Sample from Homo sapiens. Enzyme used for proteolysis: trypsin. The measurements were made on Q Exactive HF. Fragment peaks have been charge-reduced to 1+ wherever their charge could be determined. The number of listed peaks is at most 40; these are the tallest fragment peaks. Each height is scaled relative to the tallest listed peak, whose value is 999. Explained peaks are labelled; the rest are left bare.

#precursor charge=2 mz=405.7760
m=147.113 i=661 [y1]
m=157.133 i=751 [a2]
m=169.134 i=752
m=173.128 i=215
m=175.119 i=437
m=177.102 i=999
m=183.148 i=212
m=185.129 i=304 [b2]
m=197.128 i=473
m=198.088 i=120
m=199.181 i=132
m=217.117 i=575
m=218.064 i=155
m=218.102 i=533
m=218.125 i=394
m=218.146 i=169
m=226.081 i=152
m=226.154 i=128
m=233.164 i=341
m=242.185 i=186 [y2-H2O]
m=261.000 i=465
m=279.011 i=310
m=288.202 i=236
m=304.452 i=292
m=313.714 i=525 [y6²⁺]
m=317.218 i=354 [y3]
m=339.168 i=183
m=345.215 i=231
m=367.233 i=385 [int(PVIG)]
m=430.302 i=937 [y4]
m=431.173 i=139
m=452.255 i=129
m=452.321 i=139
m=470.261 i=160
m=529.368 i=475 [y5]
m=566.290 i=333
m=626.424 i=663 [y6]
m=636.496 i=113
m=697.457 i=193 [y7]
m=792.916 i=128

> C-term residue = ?
Residue: lysine (K).

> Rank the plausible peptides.
IAPVIGLK
How sure: high, 90%

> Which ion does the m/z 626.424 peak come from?
m/z 626.424 is identified as y6, representing the last 6 residues (PVIGLK), charge 1+.

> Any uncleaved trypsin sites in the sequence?
None present.